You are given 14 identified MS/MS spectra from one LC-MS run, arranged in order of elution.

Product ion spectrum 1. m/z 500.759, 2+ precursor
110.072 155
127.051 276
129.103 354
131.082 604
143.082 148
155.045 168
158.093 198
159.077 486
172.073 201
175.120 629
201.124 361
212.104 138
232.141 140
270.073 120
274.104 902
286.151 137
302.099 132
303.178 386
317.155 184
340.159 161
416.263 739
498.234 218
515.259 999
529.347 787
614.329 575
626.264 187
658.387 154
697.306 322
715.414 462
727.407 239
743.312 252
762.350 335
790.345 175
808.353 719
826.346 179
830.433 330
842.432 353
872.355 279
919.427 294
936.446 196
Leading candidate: SADIVPNER (almost certain, 99%)
Mods: none | Chemical formula: C41H69N13O16 | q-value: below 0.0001 | Observed mass: 999.503 Da | Order not fixed by the main ion series: S1-A2, P6-E8
Annotation:
m/z 131.082: a2
m/z 158.093: y1-NH3
m/z 159.077: b2
m/z 175.120: y1
m/z 274.104: b3
m/z 286.151: y2-H2O
m/z 498.234: y4-NH3
m/z 515.259: y4
m/z 614.329: y5
m/z 727.407: y6
m/z 842.432: y7
Likely also present: GNDGEIIAGR, charge 2, m/z 501.26; its peaks: b2 172.073, y2 232.141, y3 303.178, y4 416.263, y5 529.347, y6 658.387, y7 715.414

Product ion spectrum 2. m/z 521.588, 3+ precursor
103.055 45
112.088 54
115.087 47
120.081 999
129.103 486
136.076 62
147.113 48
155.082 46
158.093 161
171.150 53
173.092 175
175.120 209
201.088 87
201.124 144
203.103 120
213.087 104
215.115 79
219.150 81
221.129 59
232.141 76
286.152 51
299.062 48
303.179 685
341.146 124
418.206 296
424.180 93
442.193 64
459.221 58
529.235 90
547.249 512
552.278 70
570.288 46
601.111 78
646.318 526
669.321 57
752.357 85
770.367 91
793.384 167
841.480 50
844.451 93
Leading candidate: AEKPDQTFVEDAGR (almost certain, 99%)
Mods: none | Chemical formula: C66H103N19O25 | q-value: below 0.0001 | Observed mass: 1561.742 Da | Order not fixed by the main ion series: A1-E2, K3-Q6
Annotation:
m/z 112.088: immonium R-NH3
m/z 120.081: immonium F
m/z 158.093: y1-NH3
m/z 173.092: a2
m/z 175.120: y1
m/z 201.088: b2
m/z 213.087: int. PD
m/z 215.115: y2-NH3
m/z 232.141: y2
m/z 286.152: y3-NH3
m/z 303.179: y3
m/z 341.146: int. PDQ
m/z 418.206: y4
m/z 442.193: int. PDQT
m/z 459.221: b8(2+)
m/z 529.235: y5-H2O
m/z 547.249: y5
m/z 646.318: y6
m/z 669.321: b6
m/z 752.357: b7-H2O
m/z 770.367: b7
m/z 793.384: y7

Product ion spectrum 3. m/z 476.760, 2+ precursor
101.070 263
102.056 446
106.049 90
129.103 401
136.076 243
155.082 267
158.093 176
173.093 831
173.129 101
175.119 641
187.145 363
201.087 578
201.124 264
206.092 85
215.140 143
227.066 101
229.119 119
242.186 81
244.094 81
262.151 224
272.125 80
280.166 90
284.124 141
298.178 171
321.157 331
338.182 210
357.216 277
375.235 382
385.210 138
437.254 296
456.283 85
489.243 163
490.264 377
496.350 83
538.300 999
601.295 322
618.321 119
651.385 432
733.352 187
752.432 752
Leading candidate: AETLTVYR (almost certain, 99%)
Mods: none | Chemical formula: C42H69N11O14 | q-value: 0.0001 | Observed mass: 951.505 Da | Order not fixed by the main ion series: A1-E2
Annotation:
m/z 102.056: immonium E
m/z 136.076: immonium Y
m/z 158.093: y1-NH3
m/z 173.093: a2
m/z 173.129: int. TV-CO
m/z 175.119: y1
m/z 187.145: int. TL-CO
m/z 201.087: b2
m/z 201.124: int. TV
m/z 215.140: int. TL
m/z 284.124: b3-H2O
m/z 321.157: y2-NH3
m/z 338.182: y2
m/z 437.254: y3
m/z 538.300: y4
m/z 651.385: y5
m/z 752.432: y6
Likely also present: LKDIVQDQDLSR, charge 3, m/z 477.26; its peaks: b2 242.186, y2 262.151, b3 357.216, y3 375.235, y4 490.264, y5 618.321, y6 733.352

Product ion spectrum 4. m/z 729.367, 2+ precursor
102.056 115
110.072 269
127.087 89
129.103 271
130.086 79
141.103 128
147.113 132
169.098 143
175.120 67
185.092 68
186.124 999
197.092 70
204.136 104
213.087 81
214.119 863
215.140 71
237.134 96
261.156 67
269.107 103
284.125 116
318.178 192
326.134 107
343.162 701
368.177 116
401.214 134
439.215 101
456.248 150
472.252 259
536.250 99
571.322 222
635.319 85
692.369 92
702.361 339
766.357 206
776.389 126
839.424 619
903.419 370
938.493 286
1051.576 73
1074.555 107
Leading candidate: NVEIVHMVAM(ox)GGGK (almost certain, 98%)
Mods: oxidation on M10 | Chemical formula: C61H104N18O19S2 | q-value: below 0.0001 | Observed mass: 1456.719 Da | Order not fixed by the main ion series: N1-V2, A9-M10
Annotation:
m/z 102.056: immonium E
m/z 110.072: immonium H
m/z 129.103: y1-H2O
m/z 130.086: y1-NH3
m/z 147.113: y1
m/z 186.124: a2
m/z 197.092: b2-NH3
m/z 204.136: y2
m/z 214.119: b2
m/z 237.134: int. VH
m/z 261.156: y3
m/z 269.107: int. HM
m/z 318.178: y4
m/z 326.134: b3-NH3
m/z 343.162: b3
m/z 368.177: int. VHM
m/z 401.214: y5-CH4SO
m/z 439.215: b4-NH3
m/z 456.248: b4
m/z 472.252: y6-CH4SO
m/z 536.250: y6
m/z 571.322: y7-CH4SO
m/z 635.319: y7
m/z 692.369: b6
m/z 702.361: y8-CH4SO
m/z 766.357: y8
m/z 839.424: y9-CH4SO
m/z 903.419: y9
m/z 938.493: y10-CH4SO
m/z 1051.576: y11-CH4SO

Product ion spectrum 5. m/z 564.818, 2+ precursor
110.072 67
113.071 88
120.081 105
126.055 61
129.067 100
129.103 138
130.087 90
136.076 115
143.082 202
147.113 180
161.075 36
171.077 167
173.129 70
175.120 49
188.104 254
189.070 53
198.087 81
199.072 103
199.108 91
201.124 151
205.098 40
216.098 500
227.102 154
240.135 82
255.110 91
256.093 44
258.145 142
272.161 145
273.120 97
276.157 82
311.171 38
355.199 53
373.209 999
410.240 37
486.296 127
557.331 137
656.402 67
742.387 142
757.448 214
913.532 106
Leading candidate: NTGVTVALPEK (almost certain, 99%)
Mods: none | Chemical formula: C49H85N13O17 | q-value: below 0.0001 | Observed mass: 1127.621 Da | Order not fixed by the main ion series: N1-T2
Annotation:
m/z 129.103: y1-H2O
m/z 130.087: y1-NH3
m/z 147.113: y1
m/z 173.129: int. VT-CO
m/z 188.104: a2
m/z 198.087: b2-H2O
m/z 199.072: b2-NH3
m/z 199.108: int. PE-CO
m/z 201.124: int. VT
m/z 216.098: b2
m/z 227.102: int. PE
m/z 255.110: b3-H2O
m/z 256.093: b3-NH3
m/z 258.145: y2-H2O
m/z 272.161: int. TVA
m/z 273.120: b3
m/z 276.157: y2
m/z 355.199: y3-H2O
m/z 373.209: y3
m/z 486.296: y4
m/z 557.331: y5
m/z 656.402: y6
m/z 757.448: y7
m/z 913.532: y9

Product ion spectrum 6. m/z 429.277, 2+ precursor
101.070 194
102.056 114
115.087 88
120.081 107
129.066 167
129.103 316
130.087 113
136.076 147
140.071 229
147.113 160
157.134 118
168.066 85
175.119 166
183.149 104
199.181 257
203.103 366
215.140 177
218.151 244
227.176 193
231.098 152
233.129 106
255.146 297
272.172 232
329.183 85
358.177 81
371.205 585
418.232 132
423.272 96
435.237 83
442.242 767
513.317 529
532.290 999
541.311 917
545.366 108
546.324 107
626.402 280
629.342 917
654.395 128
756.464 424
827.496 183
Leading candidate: GAALITIAK (highly likely, 90%)
Mods: none | Chemical formula: C39H72N10O11 | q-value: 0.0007 | Observed mass: 856.539 Da | Order not fixed by the main ion series: G1-A2, A3-L4, I5-I7
Annotation:
m/z 101.070: a2
m/z 129.066: b2
m/z 129.103: y1-H2O
m/z 130.087: y1-NH3
m/z 147.113: y1
m/z 218.151: y2
m/z 545.366: y5

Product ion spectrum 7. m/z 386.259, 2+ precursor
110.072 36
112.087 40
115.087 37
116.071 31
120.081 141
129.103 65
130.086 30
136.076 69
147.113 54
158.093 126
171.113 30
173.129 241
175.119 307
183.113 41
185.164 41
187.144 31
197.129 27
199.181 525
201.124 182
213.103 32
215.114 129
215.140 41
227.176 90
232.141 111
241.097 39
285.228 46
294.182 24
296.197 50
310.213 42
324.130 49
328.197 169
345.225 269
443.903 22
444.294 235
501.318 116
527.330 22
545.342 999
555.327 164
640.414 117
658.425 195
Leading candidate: LLTVLGR (almost certain, 99%)
Mods: none | Chemical formula: C35H66N10O9 | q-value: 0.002 | Observed mass: 770.503 Da | Order not fixed by the main ion series: none
Annotation:
m/z 112.087: immonium R-NH3
m/z 158.093: y1-NH3
m/z 171.113: int. LG
m/z 173.129: int. TV-CO
m/z 175.119: y1
m/z 183.113: int. TV-H2O
m/z 187.144: int. LT-CO
m/z 197.129: int. LT-H2O
m/z 199.181: a2
m/z 201.124: int. TV
m/z 215.114: y2-NH3
m/z 215.140: int. LT
m/z 227.176: b2
m/z 232.141: y2
m/z 310.213: b3-H2O
m/z 328.197: y3-NH3
m/z 345.225: y3
m/z 444.294: y4
m/z 527.330: y5-H2O
m/z 545.342: y5
m/z 640.414: y6-H2O
m/z 658.425: y6

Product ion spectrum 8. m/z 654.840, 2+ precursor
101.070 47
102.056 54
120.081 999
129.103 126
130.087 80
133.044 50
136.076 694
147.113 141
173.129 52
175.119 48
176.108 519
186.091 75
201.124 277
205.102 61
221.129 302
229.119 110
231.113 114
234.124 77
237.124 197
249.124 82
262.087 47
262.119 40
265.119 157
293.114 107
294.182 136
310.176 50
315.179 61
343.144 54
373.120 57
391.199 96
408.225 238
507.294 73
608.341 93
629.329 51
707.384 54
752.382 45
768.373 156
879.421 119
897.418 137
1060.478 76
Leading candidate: VESLQAELEYK (highly likely, 90%)
Mods: none | Chemical formula: C58H93N13O21 | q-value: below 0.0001 | Observed mass: 1307.665 Da | Order not fixed by the main ion series: V1-E2, S3-Q5, A6-E9
Annotation:
m/z 101.070: immonium Q
m/z 102.056: immonium E
m/z 129.103: y1-H2O
m/z 130.087: y1-NH3
m/z 136.076: immonium Y
m/z 147.113: y1
m/z 201.124: a2
m/z 229.119: b2
m/z 310.176: y2
m/z 752.382: y6
Likely also present: FTYEC(cam)TVNFK, charge 2, m/z 654.80; its peaks: b2 249.124, y2 294.182, y3 408.225, y4 507.294, y5 608.341, y6 768.373, y7 897.418, y8 1060.478

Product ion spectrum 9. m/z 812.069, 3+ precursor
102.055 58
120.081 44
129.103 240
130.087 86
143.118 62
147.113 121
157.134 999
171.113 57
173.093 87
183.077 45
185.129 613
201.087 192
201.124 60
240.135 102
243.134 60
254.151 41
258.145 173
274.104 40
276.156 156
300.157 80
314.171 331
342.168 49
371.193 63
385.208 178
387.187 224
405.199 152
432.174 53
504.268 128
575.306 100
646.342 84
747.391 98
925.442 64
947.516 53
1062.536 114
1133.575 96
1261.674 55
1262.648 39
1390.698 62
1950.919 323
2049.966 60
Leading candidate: AIEAVTGSADEEKADSLTAAVEEK (almost certain, 99%)
Mods: none | Chemical formula: C101H168N26O43 | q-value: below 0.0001 | Observed mass: 2433.185 Da | Order not fixed by the main ion series: A1-I2, G7-E11, S16-L17
Annotation:
m/z 102.055: immonium E
m/z 129.103: y1-H2O
m/z 130.087: y1-NH3
m/z 143.118: int. AV-CO
m/z 147.113: y1
m/z 157.134: a2
m/z 171.113: int. AV
m/z 173.093: int. TA
m/z 183.077: int. EA-H2O
m/z 185.129: b2
m/z 201.087: int. EA
m/z 201.124: int. VT
m/z 243.134: int. IE
m/z 258.145: y2-H2O
m/z 274.104: int. SAD
m/z 276.156: y2
m/z 300.157: int. EAV
m/z 314.171: b3
m/z 371.193: int. AAVE
m/z 385.208: b4
m/z 387.187: y3-H2O
m/z 405.199: y3
m/z 504.268: y4
m/z 575.306: y5
m/z 646.342: y6
m/z 747.391: y7
m/z 925.442: y18(2+)
m/z 947.516: y9
m/z 1062.536: y10
m/z 1133.575: y11
m/z 1261.674: y12
m/z 1390.698: y13
m/z 1950.919: y19

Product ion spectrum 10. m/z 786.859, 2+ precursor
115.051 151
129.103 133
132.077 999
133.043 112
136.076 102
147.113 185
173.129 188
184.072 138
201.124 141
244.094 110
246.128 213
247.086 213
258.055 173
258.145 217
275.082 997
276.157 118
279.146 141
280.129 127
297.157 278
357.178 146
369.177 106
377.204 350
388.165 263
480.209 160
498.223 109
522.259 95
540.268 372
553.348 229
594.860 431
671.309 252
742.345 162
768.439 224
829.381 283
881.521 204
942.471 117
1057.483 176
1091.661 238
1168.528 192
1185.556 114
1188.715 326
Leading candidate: NC(cam)IQDLSAMYTEK (almost certain, 99%)
Mods: carbamidomethylation on C2 | Chemical formula: C65H105N17O24S2 | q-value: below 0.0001 | Observed mass: 1571.703 Da | Order not fixed by the main ion series: N1-C2
Annotation:
m/z 129.103: y1-H2O
m/z 133.043: immonium C(cam)
m/z 136.076: immonium Y
m/z 147.113: y1
m/z 173.129: int. LS-CO
m/z 201.124: int. LS
m/z 244.094: int. QD
m/z 247.086: a2
m/z 258.055: b2-NH3
m/z 258.145: y2-H2O
m/z 275.082: b2
m/z 276.157: y2
m/z 357.178: int. IQD
m/z 377.204: y3
m/z 388.165: b3
m/z 522.259: y4-H2O
m/z 540.268: y4
m/z 671.309: y5
m/z 742.345: y6
m/z 829.381: y7
m/z 942.471: y8
m/z 1057.483: y9
m/z 1168.528: y10-NH3
m/z 1185.556: y10

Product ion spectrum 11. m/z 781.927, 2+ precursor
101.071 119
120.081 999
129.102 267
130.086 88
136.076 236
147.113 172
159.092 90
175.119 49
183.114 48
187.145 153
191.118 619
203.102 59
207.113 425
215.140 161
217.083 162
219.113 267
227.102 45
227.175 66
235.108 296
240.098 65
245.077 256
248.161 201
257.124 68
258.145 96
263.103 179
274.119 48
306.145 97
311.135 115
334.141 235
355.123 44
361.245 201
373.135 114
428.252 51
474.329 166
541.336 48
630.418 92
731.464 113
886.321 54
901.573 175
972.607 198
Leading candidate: AFDEQAGLTGVILTK (almost certain, 99%)
Mods: none | Chemical formula: C70H115N17O23 | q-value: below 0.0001 | Observed mass: 1561.839 Da | Order not fixed by the main ion series: A1-F2, E4-Q5, G7-L8, G10-V11
Annotation:
m/z 101.071: immonium Q
m/z 120.081: immonium F
m/z 129.102: y1-H2O
m/z 130.086: y1-NH3
m/z 147.113: y1
m/z 187.145: int. LT-CO
m/z 191.118: a2
m/z 215.140: int. LT
m/z 217.083: int. DE-CO
m/z 219.113: b2
m/z 227.175: int. IL
m/z 235.108: int. FD-CO
m/z 245.077: int. DE
m/z 248.161: y2
m/z 257.124: int. QAG
m/z 258.145: int. TGV
m/z 263.103: int. FD
m/z 306.145: a3
m/z 334.141: b3
m/z 355.123: int. DEQ-H2O
m/z 361.245: y3
m/z 373.135: int. DEQ
m/z 474.329: y4
m/z 630.418: y6
m/z 731.464: y7
m/z 901.573: y9
m/z 972.607: y10

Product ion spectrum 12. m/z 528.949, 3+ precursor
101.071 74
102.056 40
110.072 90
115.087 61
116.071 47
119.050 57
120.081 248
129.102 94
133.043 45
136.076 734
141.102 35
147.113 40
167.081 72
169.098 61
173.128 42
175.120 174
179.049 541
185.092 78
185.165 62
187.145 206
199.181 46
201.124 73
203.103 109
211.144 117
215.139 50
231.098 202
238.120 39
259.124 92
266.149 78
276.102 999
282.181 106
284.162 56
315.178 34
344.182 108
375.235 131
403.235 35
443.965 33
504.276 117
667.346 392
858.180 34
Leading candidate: TELIANYLYESIR (almost certain, 99%)
Mods: none | Chemical formula: C72H113N17O23 | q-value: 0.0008 | Observed mass: 1583.825 Da | Order not fixed by the main ion series: T1-E2, I4-L8, S11-I12
Annotation:
m/z 102.056: immonium E
m/z 136.076: immonium Y
m/z 175.120: y1
m/z 203.103: a2
m/z 231.098: b2
m/z 344.182: b3
m/z 375.235: y3
m/z 504.276: y4
m/z 667.346: y5

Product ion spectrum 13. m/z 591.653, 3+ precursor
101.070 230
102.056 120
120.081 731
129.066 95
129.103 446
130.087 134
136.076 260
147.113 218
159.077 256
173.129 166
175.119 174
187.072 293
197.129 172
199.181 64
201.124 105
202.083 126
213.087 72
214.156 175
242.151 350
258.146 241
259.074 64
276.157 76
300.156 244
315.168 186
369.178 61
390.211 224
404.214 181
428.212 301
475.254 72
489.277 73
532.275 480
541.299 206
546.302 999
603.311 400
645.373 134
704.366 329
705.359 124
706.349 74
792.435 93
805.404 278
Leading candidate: DAIQIISNLTTAGAGAEK (almost certain, 99%)
Mods: none | Chemical formula: C75H129N21O28 | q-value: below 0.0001 | Observed mass: 1771.937 Da | Order not fixed by the main ion series: D1-A2, I6-L9, G15-A16
Annotation:
m/z 101.070: immonium Q
m/z 102.056: immonium E
m/z 129.066: int. AG
m/z 129.103: y1-H2O
m/z 130.087: y1-NH3
m/z 147.113: y1
m/z 159.077: a2
m/z 173.129: int. IS-CO
m/z 187.072: b2
m/z 201.124: int. IS
m/z 202.083: int. SN
m/z 214.156: int. IQ-CO
m/z 242.151: int. IQ
m/z 258.146: y2-H2O
m/z 276.157: y2
m/z 300.156: b3
m/z 315.168: int. ISN
m/z 404.214: y4
m/z 428.212: b4
m/z 475.254: y5
m/z 532.275: y6
m/z 541.299: b5
m/z 603.311: y7
m/z 704.366: y8
m/z 805.404: y9

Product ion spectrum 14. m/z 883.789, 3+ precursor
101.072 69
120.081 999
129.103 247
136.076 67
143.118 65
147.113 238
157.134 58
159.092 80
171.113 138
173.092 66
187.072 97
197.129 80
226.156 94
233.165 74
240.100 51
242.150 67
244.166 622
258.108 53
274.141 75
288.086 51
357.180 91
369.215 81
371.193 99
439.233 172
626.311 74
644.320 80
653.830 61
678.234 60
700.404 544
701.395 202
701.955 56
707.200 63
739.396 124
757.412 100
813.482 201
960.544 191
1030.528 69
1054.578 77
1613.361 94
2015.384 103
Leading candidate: TATLEQLLQDDGFDAAFIGTGAGLPK (highly likely, 90%)
Mods: none | Chemical formula: C118H185N29O40 | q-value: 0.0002 | Observed mass: 2648.345 Da | Order not fixed by the main ion series: T1-A2, L4-Q6, L8-A16, G19-L24
Annotation:
m/z 101.072: immonium Q
m/z 120.081: immonium F
m/z 129.103: y1-H2O
m/z 143.118: int. IG-CO
m/z 147.113: y1
m/z 171.113: int. IG
m/z 173.092: b2
m/z 187.072: int. DA
m/z 226.156: y2-H2O
m/z 240.100: int. EQ-H2O
m/z 242.150: int. QL
m/z 244.166: y2
m/z 258.108: int. EQ
m/z 274.141: b3
m/z 288.086: int. DDG
m/z 357.180: int. LQD
m/z 369.215: b4-H2O
m/z 371.193: int. LEQ
m/z 626.311: b6-H2O
m/z 644.320: b6
m/z 700.404: y8
m/z 739.396: b7-H2O
m/z 757.412: b7
m/z 813.482: y9
m/z 960.544: y10

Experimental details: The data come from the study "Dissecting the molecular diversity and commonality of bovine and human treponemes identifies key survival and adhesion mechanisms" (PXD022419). Sample conditions: material: cell pellet. Protease used: trypsin. The experiment used Q Exactive as its mass spectrometer.